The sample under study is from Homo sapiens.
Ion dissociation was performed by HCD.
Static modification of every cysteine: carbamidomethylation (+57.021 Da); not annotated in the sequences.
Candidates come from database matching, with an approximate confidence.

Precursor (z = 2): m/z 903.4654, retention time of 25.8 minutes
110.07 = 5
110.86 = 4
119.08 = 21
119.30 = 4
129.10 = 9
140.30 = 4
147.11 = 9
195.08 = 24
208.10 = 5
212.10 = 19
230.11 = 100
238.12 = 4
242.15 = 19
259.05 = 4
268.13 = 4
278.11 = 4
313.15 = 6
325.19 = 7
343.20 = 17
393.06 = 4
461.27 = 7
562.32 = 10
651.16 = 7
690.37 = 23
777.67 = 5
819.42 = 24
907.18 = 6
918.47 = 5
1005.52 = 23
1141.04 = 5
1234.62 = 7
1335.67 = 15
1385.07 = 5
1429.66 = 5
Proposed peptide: TQLQTTQSVEGATGSAVK (very high, 99%)
Molecular formula: C74H128N22O30
Calculated monoisotopic mass: 1804.9167 Da
Intensity explained: 68%
Taxon: Homo sapiens
Measured neutral mass: 1804.916 Da
Stretches of unproven order: T1-Q2, T6-Q7, S8-V9, G11-A12, G14-V17
Annotated peaks:
110.07 = 5 ?
110.86 = 4 ?
119.08 = 21 ?
119.30 = 4 ?
129.10 = 9 y1-H2O
140.30 = 4 ?
147.11 = 9 y1
195.08 = 24 ?
208.10 = 5 ?
212.10 = 19 b2-H2O
230.11 = 100 b2
238.12 = 4 ?
242.15 = 19 internal QL
259.05 = 4 ?
268.13 = 4 ?
278.11 = 4 ?
313.15 = 6 ?
325.19 = 7 b3-H2O
343.20 = 17 b3
393.06 = 4 ?
461.27 = 7 y5
562.32 = 10 y6
651.16 = 7 ?
690.37 = 23 y8
777.67 = 5 ?
819.42 = 24 y9
907.18 = 6 ?
918.47 = 5 ?
1005.52 = 23 y11
1141.04 = 5 ?
1234.62 = 7 y13
1335.67 = 15 y14
1385.07 = 5 ?
1429.66 = 5 ?